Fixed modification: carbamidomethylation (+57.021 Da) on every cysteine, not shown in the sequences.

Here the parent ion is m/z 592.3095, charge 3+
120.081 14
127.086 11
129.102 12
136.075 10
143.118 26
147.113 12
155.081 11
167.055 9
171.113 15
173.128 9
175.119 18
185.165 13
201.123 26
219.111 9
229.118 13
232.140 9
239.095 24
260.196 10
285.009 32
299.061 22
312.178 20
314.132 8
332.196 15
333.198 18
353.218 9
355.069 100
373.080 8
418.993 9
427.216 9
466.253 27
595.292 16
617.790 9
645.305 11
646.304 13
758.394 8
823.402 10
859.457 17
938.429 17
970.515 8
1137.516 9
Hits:
- GIISIGPAQDLDEPHGR	99%
PTMs: none
Molecular formula: C76H123N23O26
Calculated mass: 1773.9010 Da
Precursor error: +3.2 ppm
Share of listed intensity explained: 27%
Backbone bonds with an ion: 10 of 16
Neutral mass: 1773.907 Da
Residues whose order the peaks leave open: G1-I2, I3-I5, A8-Q9, L11-D12, P14-H15
Peak labels: 175.119 (y1); 232.140 (y2); 466.253 (y4); 595.292 (y5); 823.402 (y7); 938.429 (y8); 1137.516 (y10); 617.790 (y11^2); 646.304 (y12^2); 171.113 (b2); 353.218 (b4-18); 143.118 (a2)

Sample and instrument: The peptides result from digestion with trypsin. The fragmentation method was HCD, and the measurements were made on Q Exactive.